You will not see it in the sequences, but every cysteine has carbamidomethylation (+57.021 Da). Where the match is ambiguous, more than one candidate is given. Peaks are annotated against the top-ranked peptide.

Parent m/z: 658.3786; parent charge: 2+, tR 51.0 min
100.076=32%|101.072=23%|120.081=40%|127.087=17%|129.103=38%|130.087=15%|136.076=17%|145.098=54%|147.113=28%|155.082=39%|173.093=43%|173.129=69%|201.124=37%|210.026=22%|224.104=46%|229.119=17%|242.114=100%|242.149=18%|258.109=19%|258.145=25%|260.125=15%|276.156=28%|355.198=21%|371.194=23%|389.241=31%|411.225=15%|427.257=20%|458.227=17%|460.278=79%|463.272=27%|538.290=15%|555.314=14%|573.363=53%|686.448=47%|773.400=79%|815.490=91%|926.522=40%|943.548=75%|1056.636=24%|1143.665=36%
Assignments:
147.113,y(1)+ +K
276.156,y(2)+ +E
389.241,y(3)+ +L
460.278,y(4)+ +A
573.363,y(5)+ +I
686.448,y(6)+ +I
815.490,y(7)+ +E
943.548,y(8)+ +Q
1056.636,y(9)+ +L
1143.665,y(10)+ +S
173.093,b(2)+ +AT
260.125,b(3)+ +S
129.103,y(1)-H2O+
130.087,y(1)-NH3+
258.145,y(2)-H2O+
926.522,y(8)-NH3+
463.272,y(8)-H2O++
155.082,b(2)-H2O+
242.114,b(3)-H2O+
355.198,b(4)-H2O+
145.098,a(2)+
173.129,int SL-CO
201.124,int SL
242.149,int LQ
258.109,int QE
371.194,int LQE
427.257,int EIIA
458.227,int SLQE
101.072,imm(Q)
First choice: ATSLQEIIALEK [0.99]
Modifications: none; Chemical formula: C58H102N14O20; Calculated monoisotopic mass: 1314.7395 Da; Mass error: +2.4 ppm; Cleavages seen: 10 of 11; Protein match: U2 small nuclear ribonucleoprotein A' (FUG_LOCUS337119, A0A4E9DY97); Protein positions: 1739-1750; Observed mass: 1314.743 Da; Residues whose order the peaks leave open: A1-T2

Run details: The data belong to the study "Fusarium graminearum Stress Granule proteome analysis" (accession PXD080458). Sampled organism(s): Fusarium graminearum. Experimental condition: extract: stress granule-enriched fraction. Digest: trypsin. Instrument of acquisition: Q Exactive.